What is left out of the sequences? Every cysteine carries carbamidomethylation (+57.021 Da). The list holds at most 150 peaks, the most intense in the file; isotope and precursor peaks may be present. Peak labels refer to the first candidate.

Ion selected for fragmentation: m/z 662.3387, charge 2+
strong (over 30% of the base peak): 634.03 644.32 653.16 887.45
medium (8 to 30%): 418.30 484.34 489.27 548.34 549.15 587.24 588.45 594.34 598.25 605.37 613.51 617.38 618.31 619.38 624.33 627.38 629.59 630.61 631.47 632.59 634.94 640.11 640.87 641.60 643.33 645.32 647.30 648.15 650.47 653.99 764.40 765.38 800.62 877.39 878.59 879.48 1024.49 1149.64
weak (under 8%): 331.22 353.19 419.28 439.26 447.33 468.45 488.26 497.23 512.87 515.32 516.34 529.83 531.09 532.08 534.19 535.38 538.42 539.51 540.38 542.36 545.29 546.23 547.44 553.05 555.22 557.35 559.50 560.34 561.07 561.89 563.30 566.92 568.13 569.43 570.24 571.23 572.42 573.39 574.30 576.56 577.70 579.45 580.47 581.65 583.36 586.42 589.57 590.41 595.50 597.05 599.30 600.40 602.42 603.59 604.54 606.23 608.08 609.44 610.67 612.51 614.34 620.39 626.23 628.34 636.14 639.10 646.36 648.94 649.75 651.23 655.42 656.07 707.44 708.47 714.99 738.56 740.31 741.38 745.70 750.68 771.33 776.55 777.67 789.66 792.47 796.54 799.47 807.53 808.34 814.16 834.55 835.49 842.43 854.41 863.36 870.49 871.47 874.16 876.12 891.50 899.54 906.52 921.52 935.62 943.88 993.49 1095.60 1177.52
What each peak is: 331.22 -> y3 +GVR, 418.30 -> y4 +S, 489.27 -> y5 +A, 617.38 -> y6 +Q, 764.40 -> y7 +M[+15.9949], 877.39 -> y8 +L, 1024.49 -> y9 +F, 1095.60 -> y10 +A, 548.34 -> y10^2, 447.33 -> b4, 707.44 -> b6 +LM[+15.9949], 906.52 -> b8 +QA, 993.49 -> b9 +S, 1149.64 -> b11 +GV, 542.36 -> b5-H2O, 653.16 -> parent-H2O^2, 878.59 -> y8 iso1
Leading candidate: VEAFLM[+15.9949]QASGVR (0.99)
Precursor mass error: -1.8 ppm | Share of listed intensity explained: 19% | Bond coverage: 9 of 11 | Order not fixed by the main ion series: V1-E2, G10-V11

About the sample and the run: Conditions of this sample: run type: standard; material: synthetic tryptic peptide pool. Instrument and fragmentation method: Orbitrap Fusion ETD, CID. Low-resolution MS/MS; allow 0.5 m/z on fragment masses. The sample consists of synthetic peptides.